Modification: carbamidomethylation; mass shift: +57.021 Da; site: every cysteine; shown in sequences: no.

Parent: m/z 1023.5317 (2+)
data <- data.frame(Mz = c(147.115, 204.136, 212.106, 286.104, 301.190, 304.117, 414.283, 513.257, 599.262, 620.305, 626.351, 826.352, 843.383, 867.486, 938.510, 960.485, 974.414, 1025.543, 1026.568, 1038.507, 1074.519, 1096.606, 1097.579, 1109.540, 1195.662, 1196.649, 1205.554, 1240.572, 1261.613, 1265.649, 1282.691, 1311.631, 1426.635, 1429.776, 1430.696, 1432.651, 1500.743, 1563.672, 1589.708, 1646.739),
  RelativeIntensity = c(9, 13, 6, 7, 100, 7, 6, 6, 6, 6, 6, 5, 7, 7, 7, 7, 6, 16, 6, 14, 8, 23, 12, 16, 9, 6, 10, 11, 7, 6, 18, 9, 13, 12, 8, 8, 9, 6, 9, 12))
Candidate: ESLSEAFSVASAAAVLSHNR (fairly confident)
Chemical formula: C87H140N26O31
Intensity explained: 25%
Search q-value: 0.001
Source protein: Dolichyl-diphosphooligosaccharide--protein glycosyltransferase subunit 2 (RPN2, P04844)
Location: 247-266
Termini: one end was not made by the enzyme
Residues the ladder does not order: E1-A6, A13-V15, S17-R20
Labelled peaks:
1096.606 y11
1282.691 y13
1025.543 y10
1429.776 y14
1195.662 y12
867.486 y8
938.510 y9
626.351 y5
513.257 y4
599.262 b6-H2O
1265.649 y13-NH3

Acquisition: Species of origin: Homo sapiens. Conditions of this sample: strain: HK-2; material: cells; treatment: sodium oxalate. The sample was digested using trypsin. Instrument: Q Exactive, HCD.